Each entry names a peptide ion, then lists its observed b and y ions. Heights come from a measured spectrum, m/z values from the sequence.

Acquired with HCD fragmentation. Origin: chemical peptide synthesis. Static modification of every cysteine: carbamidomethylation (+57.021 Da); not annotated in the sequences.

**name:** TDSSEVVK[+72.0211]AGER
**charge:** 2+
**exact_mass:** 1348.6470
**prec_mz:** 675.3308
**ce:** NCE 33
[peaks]
[175.119,91] y1
[217.082,60] b2
[304.114,16] b3
[304.162,10] y2
[361.183,23] y3
[432.220,36] y4
[520.189,10] b5
[632.336,100] y5
[731.405,73] y6
[830.473,50] y7
[959.516,26] y8
[1046.548,25] y9
[1133.580,31] y10
$$$$

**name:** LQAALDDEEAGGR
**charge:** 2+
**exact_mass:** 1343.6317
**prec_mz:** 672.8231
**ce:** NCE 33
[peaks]
[175.119,12] y1
[232.140,1] y2
[242.150,47] b2
[289.162,5] y3
[313.187,26] b3
[360.199,9] y4
[384.224,7] b4
[481.215,1] y9(2+)
[489.242,6] y5
[618.284,21] y6
[733.311,24] y7
[848.338,42] y8
[961.422,41] y9
[1032.459,36] y10
[1103.496,100] y11
[1231.555,1] y12
$$$$

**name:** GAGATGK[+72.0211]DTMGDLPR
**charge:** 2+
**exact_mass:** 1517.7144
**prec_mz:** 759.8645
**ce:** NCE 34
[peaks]
[129.066,11] b2
[175.119,50] y1
[186.087,19] b3
[257.124,39] b4
[358.172,100] b5
[510.227,3] b11(2+)
[831.384,5] b9
$$$$

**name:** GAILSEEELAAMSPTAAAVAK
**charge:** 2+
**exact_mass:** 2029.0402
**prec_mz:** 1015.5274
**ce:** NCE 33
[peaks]
[147.113,17] y1
[218.150,21] y2
[242.150,68] b3
[317.218,20] y3
[355.234,10] b4
[388.255,31] y4
[442.266,9] b5
[459.293,30] y5
[530.330,17] y6
[571.309,5] b6
[700.351,11] b7
[728.430,66] y8
[815.462,83] y9
[829.394,16] b8
[942.478,9] b9
[946.503,67] y10
[951.498,57] y19(2+)
[1013.515,12] b10
[1017.540,100] y11
[1088.577,91] y12
[1201.661,43] y13
[1330.703,25] y14
[1459.746,20] y15
[1588.789,12] y16
[1675.821,19] y17
$$$$

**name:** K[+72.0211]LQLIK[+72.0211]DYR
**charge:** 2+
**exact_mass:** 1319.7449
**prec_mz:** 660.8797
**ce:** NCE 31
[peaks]
[175.119,38] y1
[314.207,49] b2
[327.166,2] y4(2+)
[338.182,84] y2
[383.708,5] y5(2+)
[440.250,4] y6(2+)
[442.266,41] b3
[453.209,23] y3
[504.280,1] y7(2+)
[555.350,20] b4
[560.822,1] y8(2+)
[653.325,39] y4
[668.434,4] b5
[766.409,57] y5
[879.493,61] y6
[983.577,2] b7
[1007.552,100] y7
[1120.636,29] y8
$$$$

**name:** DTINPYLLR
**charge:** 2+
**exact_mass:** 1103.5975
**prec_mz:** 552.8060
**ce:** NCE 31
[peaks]
[175.119,32] y1
[217.082,28] b2
[282.679,1] y4(2+)
[288.203,9] y2
[330.166,6] b3
[331.205,20] y5(2+)
[388.227,1] y6(2+)
[401.287,6] y3
[495.293,1] y8(2+)
[564.350,10] y4
[661.403,100] y5
[775.446,64] y6
[817.409,1] b7
[888.530,17] y7
$$$$